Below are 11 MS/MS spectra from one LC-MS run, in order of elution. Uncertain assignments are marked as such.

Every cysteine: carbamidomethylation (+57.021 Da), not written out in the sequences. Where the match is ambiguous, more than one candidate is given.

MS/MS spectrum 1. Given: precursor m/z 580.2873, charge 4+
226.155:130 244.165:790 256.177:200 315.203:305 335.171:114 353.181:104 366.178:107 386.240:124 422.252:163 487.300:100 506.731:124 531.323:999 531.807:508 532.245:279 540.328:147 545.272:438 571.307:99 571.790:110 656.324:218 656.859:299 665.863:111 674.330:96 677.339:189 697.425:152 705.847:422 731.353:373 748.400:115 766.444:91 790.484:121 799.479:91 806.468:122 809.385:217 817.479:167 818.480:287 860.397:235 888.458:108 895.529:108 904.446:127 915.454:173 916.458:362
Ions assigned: y5+ (487.300) | y8+ (799.479) | y13++ (677.339) | y14++ (705.847) | b4+ (353.181) | b9+ (809.385) | y14-H3PO4++ (656.859) | b4-H2O+ (335.171)
Best hit: PGPTPSGTNVGSSGRS[Phospho]PSKAVAAR
Chance of being right: 0.60
Lower-ranked matches: PGPTPSGTNVGS[Phospho]SGRSPSKAVAAR, 0.15; PGPTPSGTNVGSS[Phospho]GRSPSKAVAAR, 0.15
These differ only in where the modification sits.
Taxon: Mus musculus; Measured neutral mass: 2317.120 Da

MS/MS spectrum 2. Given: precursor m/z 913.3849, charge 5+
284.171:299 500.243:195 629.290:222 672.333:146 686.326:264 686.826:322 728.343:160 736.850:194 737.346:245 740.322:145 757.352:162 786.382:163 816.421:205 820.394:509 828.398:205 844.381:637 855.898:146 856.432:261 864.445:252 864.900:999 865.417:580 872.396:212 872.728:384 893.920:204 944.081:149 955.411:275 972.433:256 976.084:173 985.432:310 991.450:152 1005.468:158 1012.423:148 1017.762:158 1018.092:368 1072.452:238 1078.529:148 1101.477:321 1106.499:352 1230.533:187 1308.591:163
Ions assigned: y2+ (284.171) | y4+ (500.243) | y5+ (629.290) | y6+ (757.352) | y7+ (844.381) | y8+ (972.433) | y9+ (1101.477) | y10+ (1230.533) | b7+ (820.394) | b9+ (1005.468) | b12++ (686.326) | b13++ (736.850) | b14++ (786.382) | b16++ (893.920) | y6-NH3+ (740.322) | y8-NH3+ (955.411) | b13-NH3++ (728.343) | b15-NH3++ (828.398) | b12++ iso1 (686.826) | b13++ iso1 (737.346)
Best hit: RQSGLYDGQTHQTVTNCAQDRES[Phospho]PDGSYTEEQSQESEHK
Chance of being right: 0.55
Lower-ranked matches: RQSGLYDGQTHQTVTNCAQDRESPDGS[Phospho]YTEEQSQESEHK, 0.15; RQSGLYDGQTHQTVTNCAQDRESPDGSYT[Phospho]EEQSQESEHK, 0.10
These differ only in where the modification sits.
Measured neutral mass: 4561.888 Da

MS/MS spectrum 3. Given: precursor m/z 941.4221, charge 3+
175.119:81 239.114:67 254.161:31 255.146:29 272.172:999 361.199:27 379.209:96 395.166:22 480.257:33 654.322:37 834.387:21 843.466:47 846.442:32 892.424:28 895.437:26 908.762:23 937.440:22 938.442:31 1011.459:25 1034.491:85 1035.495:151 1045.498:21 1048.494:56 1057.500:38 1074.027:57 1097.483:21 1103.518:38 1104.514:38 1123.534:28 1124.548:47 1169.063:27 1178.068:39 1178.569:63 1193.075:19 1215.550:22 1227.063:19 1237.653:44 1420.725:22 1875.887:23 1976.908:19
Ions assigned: y1+ (175.119) | y2+ (272.172) | y7+ (843.466) | b3+ (379.209) | b4+ (480.257) | y2-H2O+ (254.161) | y2-NH3+ (255.146) | y11-H3PO4+ (1237.653) | y16-H3PO4++ (895.437) | b3-H2O+ (361.199) | b23-H3PO4++ (1227.063) | parent-H3PO4+++ (908.762) | int. HT (239.114)
Best hit: LQHTGPADDGATRS[Phospho]PS[Phospho]IDSIQKDPR
Chance of being right: 0.75
Lower-ranked matches: LQHTGPADDGAT[Phospho]RSPS[Phospho]IDSIQKDPR, 0.05; LQHTGPADDGAT[Phospho]RS[Phospho]PSIDSIQKDPR, 0.05
These differ only in where the modification sits.
Taxon: Mus musculus; Measured neutral mass: 2821.244 Da

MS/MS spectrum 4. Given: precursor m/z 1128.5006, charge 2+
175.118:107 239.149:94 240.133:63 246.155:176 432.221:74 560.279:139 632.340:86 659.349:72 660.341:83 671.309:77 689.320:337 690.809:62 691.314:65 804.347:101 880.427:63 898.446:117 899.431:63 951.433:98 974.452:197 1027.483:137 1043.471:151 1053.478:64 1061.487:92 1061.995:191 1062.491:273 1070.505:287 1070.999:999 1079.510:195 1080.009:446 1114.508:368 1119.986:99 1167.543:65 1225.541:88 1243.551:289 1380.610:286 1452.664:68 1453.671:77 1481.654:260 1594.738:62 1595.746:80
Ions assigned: y1+ (175.118) | y2+ (246.155) | y4+ (432.221) | y5+ (560.279) | y6+ (689.320) | y7+ (804.347) | y9+ (974.452) | y6-H2O+ (671.309) | y10-H3PO4+ (1043.471) | y11-H3PO4+ (1114.508) | y12-H3PO4+ (1243.551) | y13-H3PO4+ (1380.610) | y13-H3PO4++ (690.809) | y14-H3PO4+ (1481.654) | y15-H3PO4+ (1594.738) | y18-H3PO4++ (951.433) | b2-H2O+ (239.149) | b2-NH3+ (240.133) | b6-H2O+ (659.349) | b8-NH3+ (898.446) | b9-NH3+ (1027.483) | parent-H3PO4++ (1079.510) | parent-NH3++ (1119.986) | y13-H3PO4++ iso1 (691.314) | parent-H3PO4++ iso1 (1080.009) | y15-H3PO4+ iso1 (1595.746)
Best hit: QKGSYLTHEAS[Phospho]GLDEQGEAR
Chance of being right: 0.99
Lower-ranked matches: none
Taxon: Mus musculus; Measured neutral mass: 2254.987 Da

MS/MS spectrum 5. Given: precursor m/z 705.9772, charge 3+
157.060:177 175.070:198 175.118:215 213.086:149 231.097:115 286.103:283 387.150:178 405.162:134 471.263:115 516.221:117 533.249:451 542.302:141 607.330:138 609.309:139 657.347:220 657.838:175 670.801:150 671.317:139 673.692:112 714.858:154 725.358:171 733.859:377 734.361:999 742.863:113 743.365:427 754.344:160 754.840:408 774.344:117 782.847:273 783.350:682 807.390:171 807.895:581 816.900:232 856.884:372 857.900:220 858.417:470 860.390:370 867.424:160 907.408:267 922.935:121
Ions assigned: y1+ (175.118) | y4+ (533.249) | y7+ (860.390) | y13++ (754.344) | y14++ (782.847) | b2+ (175.070) | b4+ (405.162) | y4-NH3+ (516.221) | y14-H3PO4++ (733.859) | y14-NH3++ (774.344) | y15-H3PO4++ (807.390) | b2-H2O+ (157.060) | b3-H2O+ (286.103) | b4-H2O+ (387.150) | int. ET-H2O (213.086) | int. ET (231.097)
Best hit: SSETFGPAGVRS[Phospho]PTEPTCR
Chance of being right: 0.90
Lower-ranked matches: none
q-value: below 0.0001; Taxon: Mus musculus; Measured neutral mass: 2114.910 Da

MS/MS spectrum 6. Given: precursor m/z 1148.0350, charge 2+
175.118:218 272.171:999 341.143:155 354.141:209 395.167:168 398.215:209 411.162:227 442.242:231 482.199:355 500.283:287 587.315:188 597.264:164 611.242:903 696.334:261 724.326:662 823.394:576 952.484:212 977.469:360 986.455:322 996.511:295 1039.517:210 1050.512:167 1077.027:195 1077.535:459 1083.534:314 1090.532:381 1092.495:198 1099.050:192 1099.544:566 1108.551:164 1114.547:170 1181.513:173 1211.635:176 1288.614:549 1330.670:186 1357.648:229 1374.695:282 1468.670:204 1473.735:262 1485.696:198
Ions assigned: y1+ (175.118) | y2+ (272.171) | y11+ (1181.513) | b3+ (354.141) | b4+ (411.162) | b5+ (482.199) | b6+ (611.242) | b7+ (724.326) | b8+ (823.394) | b9+ (986.455) | b10+ (1114.547) | y4-H3PO4+ (442.242) | y10-H3PO4+ (996.511) | y11-H3PO4+ (1083.534) | y12-H3PO4+ (1211.635) | y13-H3PO4+ (1374.695) | a7+ (696.334) | parent-H3PO4++ (1099.050) | int. HGAE (395.167)
Best hit: TDHGAEIVYKSPVVSGDTS[Phospho]PR
Chance of being right: 0.95
Lower-ranked matches: none
Taxon: Mus musculus; Measured neutral mass: 2294.055 Da

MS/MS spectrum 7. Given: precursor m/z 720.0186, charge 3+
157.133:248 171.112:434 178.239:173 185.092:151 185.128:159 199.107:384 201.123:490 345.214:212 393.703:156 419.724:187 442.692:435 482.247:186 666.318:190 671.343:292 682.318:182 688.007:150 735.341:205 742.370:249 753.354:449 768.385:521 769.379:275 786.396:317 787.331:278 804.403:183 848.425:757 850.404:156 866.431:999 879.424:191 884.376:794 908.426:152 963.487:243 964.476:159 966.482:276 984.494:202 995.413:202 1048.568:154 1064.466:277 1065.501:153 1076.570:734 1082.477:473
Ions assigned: y3+ (345.214) | y7+ (787.331) | y8+ (884.376) | y8++ (442.692) | y10+ (1082.477) | b2+ (185.128) | b6+ (666.318) | b7+ (753.354) | b8+ (866.431) | b9+ (963.487) | b9++ (482.247) | b10+ (1076.570) | y8-H3PO4+ (786.396) | y8-H3PO4++ (393.703) | y10-H3PO4+ (984.494) | y10-H2O+ (1064.466) | y16-NH3++ (850.404) | b7-H2O+ (735.341) | b8-H2O+ (848.425) | a2+ (157.133) | int. PT-CO (171.112) | int. PS (185.092) | int. PT (199.107) | int. SL (201.123)
Best hit: ALEQSHSLPLPTPSSTS[Phospho]PTK
Chance of being right: 0.60
Lower-ranked matches: ALEQSHSLPLPTPSS[Phospho]TSPTK, 0.10; ALEQSHSLPLPTPSST[Phospho]SPTK, 0.10
These differ only in where the modification sits.
Taxon: Mus musculus; Measured neutral mass: 2157.034 Da

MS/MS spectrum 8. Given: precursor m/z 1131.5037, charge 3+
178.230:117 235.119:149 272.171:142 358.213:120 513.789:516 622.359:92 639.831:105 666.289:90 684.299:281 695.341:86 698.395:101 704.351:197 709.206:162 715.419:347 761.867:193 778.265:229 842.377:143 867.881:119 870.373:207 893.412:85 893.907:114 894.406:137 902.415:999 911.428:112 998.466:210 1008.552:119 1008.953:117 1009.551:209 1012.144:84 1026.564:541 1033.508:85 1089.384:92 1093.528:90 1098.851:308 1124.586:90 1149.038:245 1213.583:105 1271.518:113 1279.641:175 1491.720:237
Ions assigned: y2+ (272.171) | y6+ (715.419) | y6++ (358.213) | y9+ (1026.564) | y9++ (513.789) | y11++ (639.831) | y12++ (704.351) | y13++ (761.867) | b7+ (684.299) | b8+ (870.373) | b9+ (998.466) | b12+ (1279.641) | b14+ (1491.720) | y6-NH3+ (698.395) | y9-H2O+ (1008.552) | y12-H2O++ (695.341) | y16-H3PO4++ (902.415) | y21-H3PO4++ (1149.038) | b7-H2O+ (666.289) | b19-H3PO4++ (1008.953) | a8+ (842.377) | parent-H3PO4+++ (1098.851)
Best hit: SSSPTSHWKPLAPDPS[Phospho]DDEHDPVDSISRPR
Chance of being right: 0.90
Lower-ranked matches: none
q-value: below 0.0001; Taxon: Mus musculus; Measured neutral mass: 3391.489 Da

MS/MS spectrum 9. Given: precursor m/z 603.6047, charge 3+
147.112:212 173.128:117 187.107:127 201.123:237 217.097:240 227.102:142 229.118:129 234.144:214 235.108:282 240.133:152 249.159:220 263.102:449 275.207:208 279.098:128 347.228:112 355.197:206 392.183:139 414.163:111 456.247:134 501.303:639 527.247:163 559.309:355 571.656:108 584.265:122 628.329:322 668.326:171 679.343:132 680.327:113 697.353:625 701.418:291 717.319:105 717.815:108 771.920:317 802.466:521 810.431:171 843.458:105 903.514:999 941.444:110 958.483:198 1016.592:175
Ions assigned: y1+ (147.112) | y2+ (234.144) | y3+ (347.228) | y5+ (559.309) | y8+ (941.444) | y12++ (717.319) | b2+ (263.102) | y6-H3PO4+ (628.329) | y8-H3PO4+ (843.458) | y9-H3PO4+ (958.483) | y12-H3PO4++ (668.326) | a2+ (235.108) | int. DLY (392.183) | y12++ iso1 (717.815)
Best hit: FDLYDVDSKS[Phospho]PDLSK
Chance of being right: 0.95
Lower-ranked matches: none
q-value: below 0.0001; Taxon: Mus musculus; Measured neutral mass: 1807.792 Da

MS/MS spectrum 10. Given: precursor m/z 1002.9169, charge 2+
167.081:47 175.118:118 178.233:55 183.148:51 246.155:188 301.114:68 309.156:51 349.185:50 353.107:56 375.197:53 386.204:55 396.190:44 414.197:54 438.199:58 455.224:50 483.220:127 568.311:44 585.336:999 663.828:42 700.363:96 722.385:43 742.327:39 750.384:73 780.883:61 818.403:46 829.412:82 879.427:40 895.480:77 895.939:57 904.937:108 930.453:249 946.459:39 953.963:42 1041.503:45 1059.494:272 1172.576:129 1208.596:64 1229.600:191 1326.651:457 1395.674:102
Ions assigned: y1+ (175.118) | y2+ (246.155) | y3+ (375.197) | y5+ (585.336) | y6+ (700.363) | y7+ (829.412) | y8+ (930.453) | y9+ (1059.494) | y10+ (1172.576) | y11+ (1229.600) | y12+ (1326.651) | y12++ (663.828) | y5-NH3+ (568.311) | y13-H3PO4+ (1395.674) | b4-H3PO4+ (301.114) | b5-H3PO4+ (414.197)
Best hit: SSGS[Phospho]LS[Phospho]PGLETEDPLEAR
Chance of being right: 0.45
Lower-ranked matches: SS[Phospho]GSLS[Phospho]PGLETEDPLEAR, 0.30; S[Phospho]SGSLS[Phospho]PGLETEDPLEAR, 0.25
These differ only in where the modification sits.
Taxon: Mus musculus; Measured neutral mass: 2003.819 Da

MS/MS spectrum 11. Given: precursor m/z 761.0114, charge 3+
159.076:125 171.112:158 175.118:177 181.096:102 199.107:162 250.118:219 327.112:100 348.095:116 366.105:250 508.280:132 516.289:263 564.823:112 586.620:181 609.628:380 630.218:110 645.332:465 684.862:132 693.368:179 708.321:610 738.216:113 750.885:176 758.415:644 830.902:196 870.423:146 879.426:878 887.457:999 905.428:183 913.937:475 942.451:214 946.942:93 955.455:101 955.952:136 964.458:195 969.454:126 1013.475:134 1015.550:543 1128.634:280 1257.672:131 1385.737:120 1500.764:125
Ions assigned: y1+ (175.118) | y4+ (516.289) | y5+ (645.332) | y6+ (758.415) | y7+ (887.457) | y8+ (1015.550) | y8++ (508.280) | y9+ (1128.634) | y9++ (564.823) | y10+ (1257.672) | y11+ (1385.737) | y11++ (693.368) | y12+ (1500.764) | y12++ (750.885) | y13++ (830.902) | y14++ (879.426) | y17+++ (708.321) | b2+ (159.076) | y7-NH3+ (870.423) | y11-NH3++ (684.862) | y15-H3PO4++ (913.937) | y16-H3PO4++ (964.458) | int. PT-CO (171.112) | int. PT-H2O (181.096) | int. PT (199.107) | int. PTS[Phospho]-H2O (348.095) | int. PTS[Phospho] (366.105) | int. PCDQE (630.218) | int. PTS[Phospho]PCD (738.216)
Best hit: SAPTS[Phospho]PCDQELKELENNIR
Chance of being right: 0.98
Lower-ranked matches: none
Taxon: Mus musculus; Measured neutral mass: 2280.012 Da

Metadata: The sample was taken from Mus musculus. The sample: strain: C57; material: sensorimotor cortex homogenate; treatment: alpha-synuclein preformed fibrils; time: 3 months post-injection; extract: phosphopeptide enrichment (PolyMAC). The digest was prepared with trypsin. Fragmentation by HCD; spectra measured on Orbitrap Fusion Lumos.